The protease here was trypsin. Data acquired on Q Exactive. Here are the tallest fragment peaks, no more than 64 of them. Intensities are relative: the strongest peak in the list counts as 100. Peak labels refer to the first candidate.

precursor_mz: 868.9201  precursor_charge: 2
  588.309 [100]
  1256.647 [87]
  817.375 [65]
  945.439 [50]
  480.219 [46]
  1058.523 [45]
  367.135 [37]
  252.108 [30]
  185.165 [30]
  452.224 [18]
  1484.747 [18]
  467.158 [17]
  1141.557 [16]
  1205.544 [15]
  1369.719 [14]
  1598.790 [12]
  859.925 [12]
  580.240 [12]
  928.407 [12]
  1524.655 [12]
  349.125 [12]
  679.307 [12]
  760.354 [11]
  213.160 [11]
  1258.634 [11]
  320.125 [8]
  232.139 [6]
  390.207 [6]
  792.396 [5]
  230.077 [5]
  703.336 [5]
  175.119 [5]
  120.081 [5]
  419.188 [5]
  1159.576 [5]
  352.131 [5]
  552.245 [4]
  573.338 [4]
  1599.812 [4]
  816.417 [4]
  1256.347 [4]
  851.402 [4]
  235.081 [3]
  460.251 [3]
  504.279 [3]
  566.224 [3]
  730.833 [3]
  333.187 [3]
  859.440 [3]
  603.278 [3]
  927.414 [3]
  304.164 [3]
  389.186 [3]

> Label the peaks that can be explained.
[(175.119, "y1 +R"), (232.139, "y2 +G"), (333.187, "y3 +T"), (390.207, "y4 +G"), (588.309, "y6 +PT"), (703.336, "y7 +D"), (760.354, "y8 +G"), (817.375, "y9 +G"), (945.439, "y10 +Q"), (1058.523, "y11 +L"), (1205.544, "y12 +M[+15.9949]"), (603.278, "y12²⁺"), (1524.655, "y15 +DGF"), (213.160, "b2 +VI"), (679.307, "b6"), (792.396, "b7 +L"), (927.414, "y10-H2O"), (928.407, "y10-NH3"), (1141.557, "y12-CH4SO"), (185.165, "a2"), (859.925, "parent-H2O²⁺"), (230.077, "GGD internal"), (320.125, "DGF internal"), (352.131, "GFM[+15.9949] internal"), (389.186, "M[+15.9949]LQ internal"), (467.158, "DGFM[+15.9949] internal"), (120.081, "imm(F)")]

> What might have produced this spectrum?
VIDGFM[+15.9949]LQGGDPTGTGR (very strong, 99%)
Further peaks fit a co-eluting peptide: HNDLPTLENEIGVER, 2+, precursor 868.44. Ions: b2 252.108, b3 367.135, y4 460.251, b4 480.219, y7 816.417, y11 1256.647, y12 1369.719, y13 1484.747, y14 1598.790